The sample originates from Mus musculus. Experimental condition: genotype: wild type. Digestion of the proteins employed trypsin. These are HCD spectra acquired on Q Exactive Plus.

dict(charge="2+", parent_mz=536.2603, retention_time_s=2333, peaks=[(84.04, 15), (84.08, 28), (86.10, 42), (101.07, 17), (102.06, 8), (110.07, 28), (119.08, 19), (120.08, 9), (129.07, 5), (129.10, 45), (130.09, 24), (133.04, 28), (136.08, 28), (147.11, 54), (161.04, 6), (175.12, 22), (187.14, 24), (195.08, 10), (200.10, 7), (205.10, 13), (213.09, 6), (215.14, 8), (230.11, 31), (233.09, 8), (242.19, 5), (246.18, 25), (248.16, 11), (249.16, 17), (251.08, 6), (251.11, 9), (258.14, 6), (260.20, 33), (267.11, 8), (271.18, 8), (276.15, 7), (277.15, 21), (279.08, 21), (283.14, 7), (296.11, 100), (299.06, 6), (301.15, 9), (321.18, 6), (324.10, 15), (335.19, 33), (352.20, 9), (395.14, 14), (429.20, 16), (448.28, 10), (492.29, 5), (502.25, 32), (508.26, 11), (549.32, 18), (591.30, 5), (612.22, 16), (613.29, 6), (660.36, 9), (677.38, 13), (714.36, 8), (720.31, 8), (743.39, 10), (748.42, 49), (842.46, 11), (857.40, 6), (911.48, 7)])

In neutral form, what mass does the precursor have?
Neutral mass = 2 × (m/z − 1.00728) = 1070.506 Da.

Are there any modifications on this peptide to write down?
Yes. On the peptide: carbamidomethylation on C1.

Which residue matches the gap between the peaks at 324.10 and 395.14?
For a gap of 71.04, the match is alanine (A), with residue mass 71.04.

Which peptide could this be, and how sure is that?
C[+57.0215]YAQTISTK
Assignment confidence: high, 99%
Lower-ranked matches: none in contention

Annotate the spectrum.
Q-NH3 immonium 84.04; K-NH3 immonium 84.08; L/I immonium 86.10; Q immonium 101.07; y1-H2O 129.10; y1-NH3 130.09; a1 133.04; Y immonium 136.08; y1 147.11; TI-CO internal 187.14; AQ internal 200.10; TI internal 215.14; QT internal 230.11; y2 248.16; AQT-H2O internal 283.14; a2 296.11; AQT internal 301.15; b2 324.10; y3 335.19; b3 395.14; y4 448.28; y5 549.32; y6-NH3 660.36; y6 677.38; y7 748.42; y8 911.48

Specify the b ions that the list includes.
b2 and b3.